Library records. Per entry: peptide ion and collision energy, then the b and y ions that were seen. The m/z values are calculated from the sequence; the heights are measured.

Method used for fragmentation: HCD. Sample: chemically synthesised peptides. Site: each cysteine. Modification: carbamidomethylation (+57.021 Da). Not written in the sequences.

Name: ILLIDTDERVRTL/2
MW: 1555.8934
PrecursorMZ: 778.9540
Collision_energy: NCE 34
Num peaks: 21
132.102 5 y1
227.175 29 b2
233.150 2 y2
340.259 9 b3
387.235 45 y6^2
389.251 4 y3
444.749 3 y7^2
488.319 5 y4
495.272 60 y8^2
552.786 6 y9^2
609.328 7 y10^2
644.420 4 y5
662.883 3 b11^2
665.870 23 y11^2
713.407 7 b12^2
722.412 100 y12^2
773.463 10 y6
888.490 3 y7
989.537 4 y8
1104.564 5 y9
1217.648 3 y10

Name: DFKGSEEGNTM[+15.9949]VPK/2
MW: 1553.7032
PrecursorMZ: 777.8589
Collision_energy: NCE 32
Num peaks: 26
147.113 8 y1
244.166 100 y2
263.103 5 b2
343.234 8 y3
391.198 3 b3
448.219 12 b4
482.704 1 b9^2
490.269 4 y4
533.228 5 b10^2
535.251 5 b5
591.317 4 y5
646.811 36 y12^2
664.294 5 b6
705.360 2 y6
720.345 18 y13^2
762.381 12 y7
793.336 5 b7
891.424 11 y8
964.401 4 b9
1020.467 7 y9
1065.448 3 b10
1107.499 12 y10
1164.520 47 y11
1212.484 6 b11
1292.615 3 y12
1311.552 11 b12

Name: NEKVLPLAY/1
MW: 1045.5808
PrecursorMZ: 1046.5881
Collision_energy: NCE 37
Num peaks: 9
182.081 6 y1
244.093 50 b2
253.118 7 y2
366.202 2 y3
372.188 33 b3
463.255 15 y4
471.256 100 b4
576.339 3 y5
584.340 21 b5

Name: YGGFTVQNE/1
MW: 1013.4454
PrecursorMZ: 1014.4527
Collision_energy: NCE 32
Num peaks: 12
148.060 21 y1
221.092 26 b2
262.103 45 y2
278.114 100 b3
390.162 56 y3
425.182 30 b4
489.230 14 y4
526.230 53 b5
590.278 11 y5
625.298 30 b6
753.357 18 b7
867.400 4 b8

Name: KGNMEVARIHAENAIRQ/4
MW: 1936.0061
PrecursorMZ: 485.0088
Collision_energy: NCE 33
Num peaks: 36
147.076 30 y1
186.124 4 b2
208.634 2 y3^2
244.153 3 y4^2
300.167 5 b3
301.174 5 y5^2
303.178 29 y2
379.538 34 b10^3
401.214 1 y7^2
403.217 8 b11^3
416.262 49 y3
443.732 19 b8^2
446.231 27 b12^3
459.928 9 y12^3
469.744 13 y8^2
484.246 22 b13^3
487.299 51 y4
500.274 25 b9^2
507.925 6 b14^3
526.286 5 y9^2
546.623 12 y14^3
568.803 75 b10^2
584.637 10 y15^3
597.653 8 b16^3
601.342 100 y5
603.644 50 y16^3
604.322 51 b11^2
639.855 29 y11^2
668.843 12 b12^2
689.389 32 y12^2
725.865 11 b13^2
730.384 32 y6
753.910 30 y13^2
761.383 5 b14^2
801.421 15 y7
819.431 13 y14^2

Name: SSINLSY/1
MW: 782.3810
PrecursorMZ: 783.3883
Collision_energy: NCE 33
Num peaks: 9
175.071 24 b2
182.081 9 y1
269.113 29 y2
288.155 29 b3
382.197 5 y3
402.198 100 b4
496.240 3 y4
515.282 68 b5
602.314 13 b6

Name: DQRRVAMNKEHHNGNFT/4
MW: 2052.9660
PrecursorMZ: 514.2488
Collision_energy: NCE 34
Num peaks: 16
120.066 29 y1
267.134 7 y2
278.651 2 b4^2
410.212 2 b10^3
429.224 1 b7^2
455.898 4 b11^3
486.246 3 b8^2
501.585 12 b12^3
539.599 11 b13^3
550.293 4 b9^2
558.606 27 b14^3
596.620 100 b15^3
614.814 4 b10^2
645.643 23 b16^3
683.344 5 b11^2
751.873 3 b12^2

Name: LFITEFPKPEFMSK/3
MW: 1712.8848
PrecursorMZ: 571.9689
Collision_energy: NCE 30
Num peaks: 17
147.113 7 y1
234.145 8 y2
261.160 26 b2
365.185 2 y3
482.252 6 y8^2
512.254 4 y4
555.786 16 y9^2
620.308 8 y10^2
670.831 44 y11^2
727.373 100 y12^2
738.349 11 y6
800.908 35 y13^2
866.444 3 y7
963.497 25 y8
1110.565 6 y9
1239.608 2 y10
1340.656 4 y11

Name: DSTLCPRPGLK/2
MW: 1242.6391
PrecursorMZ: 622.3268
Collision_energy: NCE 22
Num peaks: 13
147.113 11 y1
304.114 14 b3
414.271 15 y4
417.198 16 b4
470.773 18 y8^2
521.297 31 y9^2
564.813 86 y10^2
577.229 20 b5
667.425 100 y6
827.456 70 y7
830.383 19 b7
940.540 16 y8
1097.541 6 b10

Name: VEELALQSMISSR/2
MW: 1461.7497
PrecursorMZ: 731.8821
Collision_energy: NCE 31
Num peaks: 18
175.119 8 y1
229.118 63 b2
262.151 7 y2
349.183 25 y3
358.161 56 b3
462.267 15 y4
471.245 12 b4
542.282 16 b5
593.308 14 y5
655.366 5 b6
680.340 69 y6
808.398 89 y7
870.457 1 b8
921.482 97 y8
992.519 100 y9
1105.603 33 y10
1234.646 31 y11
1363.689 1 y12

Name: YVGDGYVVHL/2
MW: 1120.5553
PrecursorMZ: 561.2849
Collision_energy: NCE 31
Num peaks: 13
132.102 9 y1
263.139 25 b2
269.161 69 y2
320.160 8 b3
368.229 18 y3
435.187 6 b4
467.298 7 y4
492.209 11 b5
630.361 4 y5
687.382 19 y6
802.409 10 y7
859.431 100 y8
958.499 16 y9

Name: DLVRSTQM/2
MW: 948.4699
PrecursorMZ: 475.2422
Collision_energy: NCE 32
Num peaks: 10
150.058 100 y1
229.118 58 b2
278.117 7 y2
328.187 6 b3
484.288 22 b4
571.320 10 b5
622.298 44 y5
672.367 50 b6
721.366 99 y6
800.426 65 b7